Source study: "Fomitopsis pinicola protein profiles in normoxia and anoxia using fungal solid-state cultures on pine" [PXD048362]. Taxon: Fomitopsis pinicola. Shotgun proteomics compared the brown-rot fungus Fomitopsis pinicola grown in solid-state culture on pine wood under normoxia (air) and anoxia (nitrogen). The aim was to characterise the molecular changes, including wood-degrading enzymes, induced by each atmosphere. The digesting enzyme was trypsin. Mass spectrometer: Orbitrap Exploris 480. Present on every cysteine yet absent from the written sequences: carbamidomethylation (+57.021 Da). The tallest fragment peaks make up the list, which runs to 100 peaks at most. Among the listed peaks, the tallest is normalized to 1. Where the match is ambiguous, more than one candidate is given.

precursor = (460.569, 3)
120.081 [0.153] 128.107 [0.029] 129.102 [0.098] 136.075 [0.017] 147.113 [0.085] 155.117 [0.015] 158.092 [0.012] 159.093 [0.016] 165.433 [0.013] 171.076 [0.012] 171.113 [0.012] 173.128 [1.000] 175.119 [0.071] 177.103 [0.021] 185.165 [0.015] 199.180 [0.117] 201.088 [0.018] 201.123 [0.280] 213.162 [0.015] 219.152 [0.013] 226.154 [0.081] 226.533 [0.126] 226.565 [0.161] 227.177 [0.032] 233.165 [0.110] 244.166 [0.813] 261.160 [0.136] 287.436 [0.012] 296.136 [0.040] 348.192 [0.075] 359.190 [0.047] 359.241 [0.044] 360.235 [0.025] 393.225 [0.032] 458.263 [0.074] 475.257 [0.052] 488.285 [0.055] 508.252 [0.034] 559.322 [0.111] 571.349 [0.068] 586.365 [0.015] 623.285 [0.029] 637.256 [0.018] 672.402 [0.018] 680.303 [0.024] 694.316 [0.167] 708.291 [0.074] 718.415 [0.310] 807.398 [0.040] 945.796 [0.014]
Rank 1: TGHPEDALAEALR
Assignment confidence: 90%
Other contenders: nothing close
Modifications: none
Elemental formula: C58H94N18O21
Bond coverage: 7 of 12
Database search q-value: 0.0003
From protein: Nuclear pore protein (FOMPIDRAFT_1051823, S8E3S0)
Location: 357-369
Neutral mass: 1378.685 Da
Order taken from the database: T1-H3, P4-D6, A11-L12
Fragment ions: 559.32 is y5+, 708.29 is b7+, 175.12 is y1+, 488.29 is y4+, 359.24 is y3+, 296.14 is b3+, 680.30 is a7+, 672.40 is y6+, 637.26 is b6+, 158.09 is y1-NH3+
Likely co-fragmented peptide: LLADDFAR (2+, m/z 460.75): 227.18 is b2+, 393.23 is y3+, 508.25 is y4+, 694.32 is y6+, 807.40 is y7+